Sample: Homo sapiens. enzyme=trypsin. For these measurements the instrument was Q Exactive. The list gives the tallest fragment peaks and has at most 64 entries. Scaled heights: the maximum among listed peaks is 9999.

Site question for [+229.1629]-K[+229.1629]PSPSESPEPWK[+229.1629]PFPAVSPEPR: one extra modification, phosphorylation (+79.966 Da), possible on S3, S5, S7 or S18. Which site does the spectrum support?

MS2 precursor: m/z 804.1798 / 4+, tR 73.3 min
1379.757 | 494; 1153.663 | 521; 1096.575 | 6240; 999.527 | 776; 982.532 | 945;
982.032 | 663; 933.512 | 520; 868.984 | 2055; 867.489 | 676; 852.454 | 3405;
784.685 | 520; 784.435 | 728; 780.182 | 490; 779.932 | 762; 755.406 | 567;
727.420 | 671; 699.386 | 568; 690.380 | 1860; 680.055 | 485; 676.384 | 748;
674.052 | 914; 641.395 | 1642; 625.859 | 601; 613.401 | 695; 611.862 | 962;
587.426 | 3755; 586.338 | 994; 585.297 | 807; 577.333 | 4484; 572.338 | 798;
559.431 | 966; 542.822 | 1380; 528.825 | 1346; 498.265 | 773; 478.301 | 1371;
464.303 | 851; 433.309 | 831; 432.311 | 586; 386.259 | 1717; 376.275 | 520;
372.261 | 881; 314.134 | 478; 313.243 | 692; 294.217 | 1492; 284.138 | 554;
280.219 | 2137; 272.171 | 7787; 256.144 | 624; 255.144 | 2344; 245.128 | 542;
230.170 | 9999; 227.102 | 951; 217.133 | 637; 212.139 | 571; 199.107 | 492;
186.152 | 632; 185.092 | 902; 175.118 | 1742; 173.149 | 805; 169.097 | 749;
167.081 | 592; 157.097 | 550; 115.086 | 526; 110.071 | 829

The fragment evidence, b5(2+) at 478.301 and b6(2+) at 542.822, agrees with S7 but not with S5. Compatible with b3(2+) at 386.259, b5(2+) at 478.301 and b6(2+) at 542.822: S7. Not compatible: S3. With the modification on S7 there is a fit to y8 at 852.454, y13(2+) at 868.984 and y10 at 1096.575; with it on S18 there is not. With the modification at S7, the peptide reads [+229.1629]-K[+229.1629]PSPSES[+79.9663]PEPWK[+229.1629]PFPAVSPEPR.

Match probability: 99%
Fragment ions:
ion	m/z
PS-CO internal	157.097
PS-H2O internal	167.081
PA internal	169.097
y1	175.118
PS internal	185.092
PE-CO internal	199.107
PF-CO internal	217.133
PE internal	227.102
cleaved tag	230.170
PF internal	245.128
y2-NH3	255.144
PW-CO internal	256.144
y2	272.171
PW internal	284.138
b1(2+)	294.217
PSE internal	314.134
b3(2+)	386.259
b5(2+)	478.301
y4	498.265
b6(2+)	542.822
a1	559.431
b7-H3PO4(2+)	577.333
y5	585.297
b1	587.426
b8-H3PO4(2+)	625.859
PWK[+229.1629] internal	641.395
b9-H3PO4(2+)	690.380
y11(2+)	727.420
y7	755.406
y8	852.454
PEPWK[+229.1629] internal	867.489
y13(2+)	868.984
y14(2+)	933.512
y15(2+)	982.032
y15(2+) M+1	982.532
y9	999.527
y10	1096.575
b7-H3PO4	1153.663
b9-H3PO4	1379.757